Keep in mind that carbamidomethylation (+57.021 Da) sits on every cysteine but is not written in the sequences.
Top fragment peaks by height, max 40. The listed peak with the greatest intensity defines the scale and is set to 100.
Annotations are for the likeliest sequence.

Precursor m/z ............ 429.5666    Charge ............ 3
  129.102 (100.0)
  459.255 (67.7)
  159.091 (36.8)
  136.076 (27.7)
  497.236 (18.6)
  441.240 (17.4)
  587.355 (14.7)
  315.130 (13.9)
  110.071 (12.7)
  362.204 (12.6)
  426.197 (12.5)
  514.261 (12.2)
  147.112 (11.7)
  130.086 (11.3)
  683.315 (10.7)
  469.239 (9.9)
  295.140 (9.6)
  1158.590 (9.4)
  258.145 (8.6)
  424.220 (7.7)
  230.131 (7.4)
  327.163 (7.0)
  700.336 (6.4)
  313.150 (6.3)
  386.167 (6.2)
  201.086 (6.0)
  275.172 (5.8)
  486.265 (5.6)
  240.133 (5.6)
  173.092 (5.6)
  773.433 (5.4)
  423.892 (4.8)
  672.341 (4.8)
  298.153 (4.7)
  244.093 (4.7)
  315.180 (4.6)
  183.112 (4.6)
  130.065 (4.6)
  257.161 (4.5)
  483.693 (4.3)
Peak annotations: 147.112: y1 | 275.172: y2 | 362.204: y3 | 459.255: y4 | 230.131: y4++ | 587.355: y5 | 773.433: y6 | 1158.590: y10 | 514.261: b5 | 700.336: b6 | 129.102: y1-H2O | 130.086: y1-NH3 | 257.161: y2-H2O | 258.145: y2-NH3 | 173.092: y3-NH3++ | 441.240: y4-H2O | 183.112: b2-NH3 | 426.197: b4-NH3 | 497.236: b5-NH3 | 683.315: b6-NH3 | 486.265: a5 | 423.892: precursor-NH3+++ | 201.086: internal-AE | 244.093: internal-EN | 295.140: internal-PSQ-H2O | 313.150: internal-PSQ | 315.130: internal-AEN | 315.180: internal-WK | 386.167: internal-AENA | 159.091: immonium W
Suggested sequence: KAENAWKPSQK - 0.99
Monoisotopic mass: 1285.6779 Da; Precursor mass error: +0.1 ppm; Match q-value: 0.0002; Measured neutral mass: 1285.678 Da; Residues the ladder does not order: A2-A5

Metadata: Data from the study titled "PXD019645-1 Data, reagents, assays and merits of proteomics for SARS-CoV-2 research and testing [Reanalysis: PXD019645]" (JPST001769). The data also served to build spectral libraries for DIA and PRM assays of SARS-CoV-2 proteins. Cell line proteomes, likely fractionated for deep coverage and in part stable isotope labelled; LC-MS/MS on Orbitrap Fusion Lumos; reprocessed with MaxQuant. Digestion was done with trypsin. Instrument = Orbitrap Fusion Lumos.